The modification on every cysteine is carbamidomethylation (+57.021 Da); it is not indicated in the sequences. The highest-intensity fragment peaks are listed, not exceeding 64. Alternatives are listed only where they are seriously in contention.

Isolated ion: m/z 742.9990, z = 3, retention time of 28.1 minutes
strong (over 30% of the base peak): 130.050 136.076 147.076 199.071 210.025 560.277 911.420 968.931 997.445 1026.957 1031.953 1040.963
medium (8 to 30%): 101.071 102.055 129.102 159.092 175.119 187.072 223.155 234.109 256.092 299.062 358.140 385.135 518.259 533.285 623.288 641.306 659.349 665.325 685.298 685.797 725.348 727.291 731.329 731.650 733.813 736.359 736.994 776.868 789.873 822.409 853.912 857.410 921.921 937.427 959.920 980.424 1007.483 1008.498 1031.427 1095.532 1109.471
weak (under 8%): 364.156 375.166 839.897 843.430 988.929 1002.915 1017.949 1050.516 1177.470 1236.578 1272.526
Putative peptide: TN[-17.0265]GEEGRPLLGEGREQDDGSQ (confidence 75%)
Observed mass: 2225.975 Da
Ion assignments:
| m/z | ion |
|---|---|
| 147.076 | y1 |
| 234.109 | y2 |
| 1177.470 | y11 |
| 857.410 | y16^2 |
| 921.921 | y17^2 |
| 199.071 | b2 |
| 256.092 | b3 |
| 385.135 | b4 |
| 727.291 | b7 |
| 364.156 | b7^2 |
| 937.427 | b9 |
| 1050.516 | b10 |
| 1236.578 | b12 |
| 725.348 | b14^2 |
| 789.873 | b15^2 |
| 853.912 | b16^2 |
| 911.420 | b17^2 |
| 968.931 | b18^2 |
| 997.445 | b19^2 |
| 1040.963 | b20^2 |
| 130.050 | y1-NH3 |
| 1272.526 | y12-H2O |
| 959.920 | b18-H2O^2 |
| 988.929 | b19-NH3^2 |
| 1031.953 | b20-H2O^2 |
| 736.994 | parent-H2O^3 |
| 187.072 | internal-GE |
| 101.071 | Q immonium |
| 102.055 | E immonium |

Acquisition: The biological source of the sample is Toxoplasma gondii RH. The study sought to identify conoid-associated proteins in Toxoplasma gondii tachyzoites by proximity biotinylation (BioID). Three apical bait proteins (SAS6L, RNG2, MORN3) were fused to the biotin ligase BirA*, and streptavidin-enriched proteins were compared with those from the untagged parental line by label-free spectral counting. enzyme=trypsin. Acquisition instrument: Q Exactive.